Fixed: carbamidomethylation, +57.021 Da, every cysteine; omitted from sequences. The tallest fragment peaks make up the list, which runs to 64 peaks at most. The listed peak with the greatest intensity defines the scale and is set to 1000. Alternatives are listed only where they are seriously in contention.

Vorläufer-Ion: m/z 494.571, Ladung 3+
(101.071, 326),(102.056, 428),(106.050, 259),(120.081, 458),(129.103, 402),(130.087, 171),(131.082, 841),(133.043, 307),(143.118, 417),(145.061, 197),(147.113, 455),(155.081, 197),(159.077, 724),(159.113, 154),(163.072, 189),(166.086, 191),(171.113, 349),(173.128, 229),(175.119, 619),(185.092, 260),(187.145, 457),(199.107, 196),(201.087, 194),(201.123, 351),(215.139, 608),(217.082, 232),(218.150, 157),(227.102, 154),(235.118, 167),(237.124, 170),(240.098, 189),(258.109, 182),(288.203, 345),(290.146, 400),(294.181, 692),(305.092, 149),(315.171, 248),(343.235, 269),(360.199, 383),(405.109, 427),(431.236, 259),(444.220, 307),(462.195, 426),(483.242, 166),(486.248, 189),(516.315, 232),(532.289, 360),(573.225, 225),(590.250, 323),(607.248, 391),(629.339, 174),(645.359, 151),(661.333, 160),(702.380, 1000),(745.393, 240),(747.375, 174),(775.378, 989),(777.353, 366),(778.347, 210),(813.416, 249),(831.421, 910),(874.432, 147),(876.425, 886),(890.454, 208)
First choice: GAGPTDPEAGPTAGAGR, 90%
PTMs: none
Theoretical neutral mass: 1480.6906 Da
Explained intensity: 14%
Cleavages seen: 5 of 16
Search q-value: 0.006
Species: Gallus gallus
Order not shown by the fragments: G1-G10, G14-G16
Explained peaks:
101.071 → a2+
102.056 → immonium E
175.119 → y1+
315.171 → y7++
360.199 → y4+
431.236 → y5+
483.242 → y11-H2O++
532.289 → y6+
629.339 → y7+
778.347 → b9-H2O+

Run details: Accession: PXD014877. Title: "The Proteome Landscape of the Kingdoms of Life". The sample: organism: Gallus gallus; fraction: high-pH fraction 7. The protease used was trypsin. The fragmentation method was HCD, and the measurements were made on Q Exactive.